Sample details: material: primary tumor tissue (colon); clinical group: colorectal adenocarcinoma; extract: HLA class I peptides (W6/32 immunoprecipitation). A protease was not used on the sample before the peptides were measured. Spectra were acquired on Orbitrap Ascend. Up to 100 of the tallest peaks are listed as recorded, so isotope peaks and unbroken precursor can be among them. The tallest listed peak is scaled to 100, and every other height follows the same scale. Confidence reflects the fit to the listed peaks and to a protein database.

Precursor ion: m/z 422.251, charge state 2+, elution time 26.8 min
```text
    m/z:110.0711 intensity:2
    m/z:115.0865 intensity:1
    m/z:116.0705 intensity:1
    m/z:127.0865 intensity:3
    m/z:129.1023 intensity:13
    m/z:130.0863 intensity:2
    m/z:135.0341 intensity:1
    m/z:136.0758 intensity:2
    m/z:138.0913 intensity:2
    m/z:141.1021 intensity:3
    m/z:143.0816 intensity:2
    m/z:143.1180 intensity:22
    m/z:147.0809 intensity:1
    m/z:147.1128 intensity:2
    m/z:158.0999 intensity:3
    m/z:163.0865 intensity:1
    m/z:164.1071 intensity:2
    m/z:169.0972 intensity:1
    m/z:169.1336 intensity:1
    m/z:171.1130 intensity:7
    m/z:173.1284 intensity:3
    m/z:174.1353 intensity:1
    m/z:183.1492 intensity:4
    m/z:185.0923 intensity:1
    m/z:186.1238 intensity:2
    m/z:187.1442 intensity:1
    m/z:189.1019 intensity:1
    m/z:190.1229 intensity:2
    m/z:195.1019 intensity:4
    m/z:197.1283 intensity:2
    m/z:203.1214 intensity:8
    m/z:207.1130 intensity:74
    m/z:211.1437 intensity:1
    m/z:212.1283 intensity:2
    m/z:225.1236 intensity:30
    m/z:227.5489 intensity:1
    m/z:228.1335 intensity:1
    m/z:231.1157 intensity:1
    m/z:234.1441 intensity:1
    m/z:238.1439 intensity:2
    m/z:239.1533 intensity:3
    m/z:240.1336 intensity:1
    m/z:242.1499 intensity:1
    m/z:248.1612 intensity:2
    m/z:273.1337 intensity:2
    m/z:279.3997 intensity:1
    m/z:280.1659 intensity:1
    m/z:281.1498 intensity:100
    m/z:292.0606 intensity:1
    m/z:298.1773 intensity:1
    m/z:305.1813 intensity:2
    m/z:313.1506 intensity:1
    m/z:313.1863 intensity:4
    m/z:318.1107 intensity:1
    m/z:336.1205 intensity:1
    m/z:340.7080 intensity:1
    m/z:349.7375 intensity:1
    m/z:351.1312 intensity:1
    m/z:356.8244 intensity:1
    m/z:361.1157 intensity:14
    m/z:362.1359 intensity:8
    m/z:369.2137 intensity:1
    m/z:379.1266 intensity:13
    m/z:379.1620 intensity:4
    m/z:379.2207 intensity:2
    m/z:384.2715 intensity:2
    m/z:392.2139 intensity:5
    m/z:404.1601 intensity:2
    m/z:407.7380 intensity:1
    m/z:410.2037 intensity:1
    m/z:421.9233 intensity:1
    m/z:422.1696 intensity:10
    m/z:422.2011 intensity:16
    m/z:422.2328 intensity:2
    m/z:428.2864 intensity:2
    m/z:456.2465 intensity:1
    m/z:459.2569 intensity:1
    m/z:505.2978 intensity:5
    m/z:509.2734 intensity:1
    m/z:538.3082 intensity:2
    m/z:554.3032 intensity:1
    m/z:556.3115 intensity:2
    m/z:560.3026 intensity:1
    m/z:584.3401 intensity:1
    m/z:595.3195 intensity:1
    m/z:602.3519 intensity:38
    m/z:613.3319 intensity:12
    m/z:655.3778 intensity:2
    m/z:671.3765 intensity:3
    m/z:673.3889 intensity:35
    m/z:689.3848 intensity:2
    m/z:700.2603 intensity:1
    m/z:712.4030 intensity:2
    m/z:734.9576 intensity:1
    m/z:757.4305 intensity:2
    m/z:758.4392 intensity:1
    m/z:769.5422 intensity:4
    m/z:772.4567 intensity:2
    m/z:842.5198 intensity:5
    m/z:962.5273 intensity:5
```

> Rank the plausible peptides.
#1 AVAPLSASK [99%]

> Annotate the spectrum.
602.35 [y6+]; 673.39 [y7+]; 143.12 [a2+]; 129.10 [y1-H2O+]; 171.11 [b2+]; 505.30 [y5+]; 392.21 [y4+]; 130.09 [y1-NH3+]; 147.11 [y1+]; 655.38 [y7-H2O+]; 772.46 [y8+]; 305.18 [y3+]; 242.15 [b3+]; 298.18 [int(PLS)]; 584.34 [y6-H2O+]; 369.21 [int(APLS)]; 456.25 [int(PLSAS)]; 234.14 [y2+]; 280.17 [int(PLS-H2O)]
Probable second peptide in the scan: MVGPPGTGK, 2+, precursor 422.22. Ions: 231.12 [b2+]; 459.26 [y5+]; 556.31 [y6+]; 613.33 [y7+]; 712.40 [y8+]